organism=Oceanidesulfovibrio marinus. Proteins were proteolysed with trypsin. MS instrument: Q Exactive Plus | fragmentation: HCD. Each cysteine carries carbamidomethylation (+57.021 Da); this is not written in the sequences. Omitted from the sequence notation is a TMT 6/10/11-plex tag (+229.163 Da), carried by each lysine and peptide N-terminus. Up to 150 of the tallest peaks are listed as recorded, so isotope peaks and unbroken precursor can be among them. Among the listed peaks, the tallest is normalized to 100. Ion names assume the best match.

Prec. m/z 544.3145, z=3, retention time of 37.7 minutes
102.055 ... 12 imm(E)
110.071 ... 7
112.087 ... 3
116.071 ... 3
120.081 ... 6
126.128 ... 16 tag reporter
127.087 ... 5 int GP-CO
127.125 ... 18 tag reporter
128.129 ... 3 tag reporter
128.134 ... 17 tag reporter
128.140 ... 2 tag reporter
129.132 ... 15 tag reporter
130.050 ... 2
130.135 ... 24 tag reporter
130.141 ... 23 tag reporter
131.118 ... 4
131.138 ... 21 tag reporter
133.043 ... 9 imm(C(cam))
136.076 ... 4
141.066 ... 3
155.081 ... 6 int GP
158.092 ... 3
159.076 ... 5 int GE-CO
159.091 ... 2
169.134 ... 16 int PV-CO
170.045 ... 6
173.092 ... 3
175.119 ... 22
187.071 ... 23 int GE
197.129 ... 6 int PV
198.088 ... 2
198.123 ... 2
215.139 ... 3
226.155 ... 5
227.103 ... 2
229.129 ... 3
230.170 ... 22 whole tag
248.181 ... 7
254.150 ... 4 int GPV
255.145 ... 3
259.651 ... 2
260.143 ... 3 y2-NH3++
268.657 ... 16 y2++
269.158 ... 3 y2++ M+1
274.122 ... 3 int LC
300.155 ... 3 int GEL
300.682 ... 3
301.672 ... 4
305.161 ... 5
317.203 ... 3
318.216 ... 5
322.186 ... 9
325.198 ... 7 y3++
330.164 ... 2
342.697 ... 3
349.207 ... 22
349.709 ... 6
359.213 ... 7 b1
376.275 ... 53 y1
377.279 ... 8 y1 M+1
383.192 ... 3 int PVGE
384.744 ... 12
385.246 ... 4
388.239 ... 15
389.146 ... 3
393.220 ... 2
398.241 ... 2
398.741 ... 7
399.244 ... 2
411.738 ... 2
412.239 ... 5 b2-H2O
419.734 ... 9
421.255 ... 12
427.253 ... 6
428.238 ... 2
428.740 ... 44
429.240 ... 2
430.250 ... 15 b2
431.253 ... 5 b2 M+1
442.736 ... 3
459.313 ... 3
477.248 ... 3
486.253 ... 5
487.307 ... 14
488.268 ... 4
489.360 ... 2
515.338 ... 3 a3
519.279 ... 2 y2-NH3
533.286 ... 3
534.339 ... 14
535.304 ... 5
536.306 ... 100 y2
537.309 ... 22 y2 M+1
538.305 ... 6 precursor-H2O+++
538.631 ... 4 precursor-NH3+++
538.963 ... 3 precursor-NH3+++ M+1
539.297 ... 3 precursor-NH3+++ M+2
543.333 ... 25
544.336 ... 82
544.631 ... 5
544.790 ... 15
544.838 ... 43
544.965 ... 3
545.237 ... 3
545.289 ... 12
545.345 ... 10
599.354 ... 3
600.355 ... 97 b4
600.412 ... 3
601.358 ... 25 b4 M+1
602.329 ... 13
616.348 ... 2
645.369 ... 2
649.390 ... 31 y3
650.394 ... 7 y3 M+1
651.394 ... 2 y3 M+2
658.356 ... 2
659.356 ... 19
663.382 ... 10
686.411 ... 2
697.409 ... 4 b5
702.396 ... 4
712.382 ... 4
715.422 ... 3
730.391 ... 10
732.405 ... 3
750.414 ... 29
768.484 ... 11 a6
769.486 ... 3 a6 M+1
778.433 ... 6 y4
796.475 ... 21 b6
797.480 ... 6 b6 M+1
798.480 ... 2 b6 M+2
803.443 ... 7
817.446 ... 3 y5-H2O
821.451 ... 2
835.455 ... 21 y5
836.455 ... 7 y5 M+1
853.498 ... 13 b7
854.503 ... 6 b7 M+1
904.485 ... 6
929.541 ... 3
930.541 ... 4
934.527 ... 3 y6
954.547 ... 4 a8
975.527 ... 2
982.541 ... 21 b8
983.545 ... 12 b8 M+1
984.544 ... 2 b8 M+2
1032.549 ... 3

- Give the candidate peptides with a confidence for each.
  1. EALGPVGELCK: near certain, 99%

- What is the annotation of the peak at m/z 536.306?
  Peak m/z 536.306 -> y2: the last 2 residues (CK), charge 1+.

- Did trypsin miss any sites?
  No site was missed.

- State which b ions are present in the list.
  b1, b2, b4, b5, b6, b7 and b8.

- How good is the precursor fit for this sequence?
  Error +3.1 ppm vs. calculated m/z 544.3128.